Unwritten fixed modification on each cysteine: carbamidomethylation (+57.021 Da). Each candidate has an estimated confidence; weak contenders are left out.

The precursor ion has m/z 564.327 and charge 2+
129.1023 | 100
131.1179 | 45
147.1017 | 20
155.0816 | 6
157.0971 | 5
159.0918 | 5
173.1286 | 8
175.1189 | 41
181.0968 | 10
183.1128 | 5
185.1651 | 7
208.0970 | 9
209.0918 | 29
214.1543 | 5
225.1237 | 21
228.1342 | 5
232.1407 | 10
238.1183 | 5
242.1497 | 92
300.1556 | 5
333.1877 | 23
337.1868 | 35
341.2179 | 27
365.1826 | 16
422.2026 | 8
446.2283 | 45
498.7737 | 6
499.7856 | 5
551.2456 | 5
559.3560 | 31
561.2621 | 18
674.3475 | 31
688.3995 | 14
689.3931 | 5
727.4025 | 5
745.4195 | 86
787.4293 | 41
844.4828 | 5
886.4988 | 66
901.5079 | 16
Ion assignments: {"175.1189": "y1 +R", "561.2621": "y5", "674.3475": "y6 +I", "787.4293": "y7 +I", "886.4988": "y8 +V", "242.1497": "b2 +LQ", "341.2179": "b3 +V", "498.7737": "y9-18^2", "225.1237": "b2-17", "214.1543": "a2", "129.1023": "internal GV-28", "157.0971": "internal GV", "228.1342": "internal QV"}
Candidate peptides:
#1 LQVIIDGVDR (99%)
PTMs: none
Monoisotopic mass: 1126.6346 Da
Share of listed intensity explained: 50%
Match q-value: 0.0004
Protein: Dynein axonemal intermediate chain 4 (BOP5, Q5XPS1)
Position in protein: 77-86
Protein's organism: Chlamydomonas reinhardtii
Observed mass: 1126.639 Da
Order not fixed by the main ion series: L1-Q2, D6-D9
Apparently also in the isolation window: EPGVGELLTGR (2+, m/z 564.31): y2 232.1407, y3 333.1877, y5 559.3560, y6 688.3995, y7 745.4195, y8 844.4828, y9 901.5079

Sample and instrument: Origin (species): Chlamydomonas reinhardtii. Proteins were subjected to digestion with trypsin. Mass spectrometer: Q Exactive HF. Fragmentation method: HCD.